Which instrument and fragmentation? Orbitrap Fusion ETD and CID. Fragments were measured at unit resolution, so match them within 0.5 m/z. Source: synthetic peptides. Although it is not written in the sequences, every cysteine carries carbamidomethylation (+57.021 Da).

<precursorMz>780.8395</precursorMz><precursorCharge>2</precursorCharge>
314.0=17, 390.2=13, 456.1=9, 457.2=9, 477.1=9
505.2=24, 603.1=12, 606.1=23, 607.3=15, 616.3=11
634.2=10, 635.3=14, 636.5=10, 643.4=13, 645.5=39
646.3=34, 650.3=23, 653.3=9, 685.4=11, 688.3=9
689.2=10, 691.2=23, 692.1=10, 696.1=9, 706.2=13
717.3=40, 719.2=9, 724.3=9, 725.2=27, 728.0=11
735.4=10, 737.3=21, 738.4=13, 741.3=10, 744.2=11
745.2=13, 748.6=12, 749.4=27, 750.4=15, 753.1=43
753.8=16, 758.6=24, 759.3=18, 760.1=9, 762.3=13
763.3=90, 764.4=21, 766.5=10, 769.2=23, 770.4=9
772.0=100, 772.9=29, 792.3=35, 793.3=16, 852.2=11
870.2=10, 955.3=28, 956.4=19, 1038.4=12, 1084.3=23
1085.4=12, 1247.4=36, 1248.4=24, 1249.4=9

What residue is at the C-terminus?
R, arginine.

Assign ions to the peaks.
y3 +SQR 390.2
y4 +D 505.2
y5 +W 691.2
y6 +T 792.3
y7 +Y 955.3
y8 +E 1084.3
y9 +Y 1247.4
y10^2 +W 717.3
b2 +(+26)-TW 314.0
b3 +Y 477.1
b4 +E 606.1
b5 +Y 769.2
b6 +T 870.2
b6-18 852.2
b7-18 1038.4
a5 741.3
p-18^2 772.0
y5 isotope 692.1
b5 isotope 770.4
y6 isotope 793.3
y7 isotope 956.4
y8 isotope 1085.4
y9 isotope 1248.4

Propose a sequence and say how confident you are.
  (+26)-TWYEYTWDSQR - probable, 85%